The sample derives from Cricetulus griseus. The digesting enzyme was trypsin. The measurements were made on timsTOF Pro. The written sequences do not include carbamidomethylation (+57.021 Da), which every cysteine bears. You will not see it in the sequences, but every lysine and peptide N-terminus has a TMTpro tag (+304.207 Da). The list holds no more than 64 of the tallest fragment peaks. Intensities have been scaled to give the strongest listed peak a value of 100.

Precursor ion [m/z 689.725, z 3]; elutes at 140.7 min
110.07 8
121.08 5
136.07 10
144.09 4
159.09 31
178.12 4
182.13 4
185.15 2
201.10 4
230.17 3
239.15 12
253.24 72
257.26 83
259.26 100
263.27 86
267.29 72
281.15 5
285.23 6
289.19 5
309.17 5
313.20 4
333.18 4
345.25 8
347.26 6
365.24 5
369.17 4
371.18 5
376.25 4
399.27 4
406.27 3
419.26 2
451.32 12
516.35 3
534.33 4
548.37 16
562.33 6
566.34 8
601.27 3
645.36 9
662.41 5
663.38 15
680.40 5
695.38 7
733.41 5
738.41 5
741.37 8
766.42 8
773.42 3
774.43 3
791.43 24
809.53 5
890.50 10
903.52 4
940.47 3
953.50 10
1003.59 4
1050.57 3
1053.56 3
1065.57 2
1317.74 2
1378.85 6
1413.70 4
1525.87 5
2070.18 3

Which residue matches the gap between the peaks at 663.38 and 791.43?
Observed difference: 128.05. Matching residue: glutamine (Q). Residue mass: 128.06.

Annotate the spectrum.
y1+	451.32
y2+	566.34
y3+	695.38
y4+	766.42
b1+	376.25
b2+	562.33
b3+	663.38
b4+	791.43
b5+	890.50
b6+	1003.59
b3-H2O+	645.36
b4-H2O+	773.42
a2+	534.33
immonium W	159.09

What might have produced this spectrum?
AWTQVLLGQAEDK (prob. 0.99)

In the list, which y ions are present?
y1, y2, y3 and y4.

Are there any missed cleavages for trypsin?
There are none.

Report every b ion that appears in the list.
b1, b2, b3, b4, b5 and b6.